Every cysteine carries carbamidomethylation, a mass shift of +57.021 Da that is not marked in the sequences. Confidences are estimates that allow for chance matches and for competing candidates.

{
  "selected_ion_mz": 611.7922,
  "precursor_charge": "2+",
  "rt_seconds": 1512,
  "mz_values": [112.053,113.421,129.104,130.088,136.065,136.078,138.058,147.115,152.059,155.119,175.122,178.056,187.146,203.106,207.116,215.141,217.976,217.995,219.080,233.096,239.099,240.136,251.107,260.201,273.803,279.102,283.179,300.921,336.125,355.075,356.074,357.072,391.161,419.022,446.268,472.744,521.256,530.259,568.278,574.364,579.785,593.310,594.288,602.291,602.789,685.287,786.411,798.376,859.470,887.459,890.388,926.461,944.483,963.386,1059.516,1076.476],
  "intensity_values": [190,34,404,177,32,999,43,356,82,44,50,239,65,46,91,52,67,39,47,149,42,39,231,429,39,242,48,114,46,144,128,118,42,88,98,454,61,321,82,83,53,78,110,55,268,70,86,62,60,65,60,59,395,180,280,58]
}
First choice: YDGTN[Ammonia-loss]DKGELK
How sure: more likely than not
Runners-up: YDGTN[Ammonia-loss]DKGEIK (less likely)
Measured neutral mass: 1221.570 Da
Fragment matches (first sequence): {"136.078": "imm(Y)", "472.744": "y9²⁺", "260.201": "y2", "129.104": "y1-H2O", "944.483": "y9", "147.115": "y1", "530.259": "y10²⁺", "1059.516": "y10", "602.789": "parent-H2O²⁺", "279.102": "b2", "251.107": "a2", "963.386": "b9", "130.088": "y1-NH3", "446.268": "y4", "786.411": "y7", "574.364": "y5", "887.459": "y8", "521.256": "y10-H2O²⁺", "1076.476": "b10", "336.125": "b3"}

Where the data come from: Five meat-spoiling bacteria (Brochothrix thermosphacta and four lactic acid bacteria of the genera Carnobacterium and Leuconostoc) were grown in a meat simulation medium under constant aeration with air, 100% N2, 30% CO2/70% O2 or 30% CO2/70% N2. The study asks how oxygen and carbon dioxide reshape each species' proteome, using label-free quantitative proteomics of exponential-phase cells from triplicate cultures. Sample details: material: bacterial cells; medium: meat simulation medium; time: exponential growth phase. The proteins had been digested by trypsin. MS instrument: Q Exactive HF-X | fragmentation: HCD.